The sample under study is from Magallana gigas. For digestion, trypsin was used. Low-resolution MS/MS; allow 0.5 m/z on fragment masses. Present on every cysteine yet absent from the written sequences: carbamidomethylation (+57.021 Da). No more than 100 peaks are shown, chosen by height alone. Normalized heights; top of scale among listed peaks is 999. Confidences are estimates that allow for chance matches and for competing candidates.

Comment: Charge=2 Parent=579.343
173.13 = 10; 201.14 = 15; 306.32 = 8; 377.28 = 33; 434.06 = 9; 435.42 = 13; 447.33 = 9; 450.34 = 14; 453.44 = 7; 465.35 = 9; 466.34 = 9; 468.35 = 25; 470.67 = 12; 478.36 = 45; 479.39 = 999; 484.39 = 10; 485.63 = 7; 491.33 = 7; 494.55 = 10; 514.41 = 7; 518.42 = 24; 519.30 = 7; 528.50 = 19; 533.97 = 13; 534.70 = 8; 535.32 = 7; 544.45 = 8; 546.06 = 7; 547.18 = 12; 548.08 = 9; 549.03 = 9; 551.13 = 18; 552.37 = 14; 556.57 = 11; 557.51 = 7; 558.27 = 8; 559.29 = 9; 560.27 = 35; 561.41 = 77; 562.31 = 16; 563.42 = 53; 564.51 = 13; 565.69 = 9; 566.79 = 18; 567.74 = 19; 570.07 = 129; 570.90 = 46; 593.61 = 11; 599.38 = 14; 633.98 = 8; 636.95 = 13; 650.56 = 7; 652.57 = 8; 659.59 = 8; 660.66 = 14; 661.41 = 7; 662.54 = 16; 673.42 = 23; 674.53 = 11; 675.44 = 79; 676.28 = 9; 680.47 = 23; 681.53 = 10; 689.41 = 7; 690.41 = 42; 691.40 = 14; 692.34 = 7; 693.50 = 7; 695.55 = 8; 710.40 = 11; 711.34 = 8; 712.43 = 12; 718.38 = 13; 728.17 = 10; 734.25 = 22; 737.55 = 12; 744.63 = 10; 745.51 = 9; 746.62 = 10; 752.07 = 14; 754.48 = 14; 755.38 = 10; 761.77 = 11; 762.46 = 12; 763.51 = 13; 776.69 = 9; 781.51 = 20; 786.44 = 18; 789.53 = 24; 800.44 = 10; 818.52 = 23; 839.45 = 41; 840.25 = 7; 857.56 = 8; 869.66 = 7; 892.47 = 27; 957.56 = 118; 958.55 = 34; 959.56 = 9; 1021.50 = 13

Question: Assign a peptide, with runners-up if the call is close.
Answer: SLPAVLVTTEK
How sure: near certain, 99%

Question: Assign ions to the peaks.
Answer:
* 377.28 = y3 +TEK
* 478.36 = y4 +T
* 690.41 = y6 +LV
* 789.53 = y7 +V
* 957.56 = y9 +PA
* 479.39 = y9²⁺
* 468.35 = b5
* 680.47 = b7 +LV
* 560.27 = y5-NH3
* 673.42 = y6-NH3
* 563.42 = b6-H2O
* 570.07 = p-H2O²⁺
* 564.51 = b6-H2O 13C
* 674.53 = y6-NH3 13C
* 681.53 = b7 13C
* 691.40 = y6 13C
* 958.55 = y9 13C

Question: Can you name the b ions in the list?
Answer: b5 and b7.

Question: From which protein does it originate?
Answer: Kyphoscoliosis peptidase (CGI_10015149, K1Q9Z3), residues 623 to 633.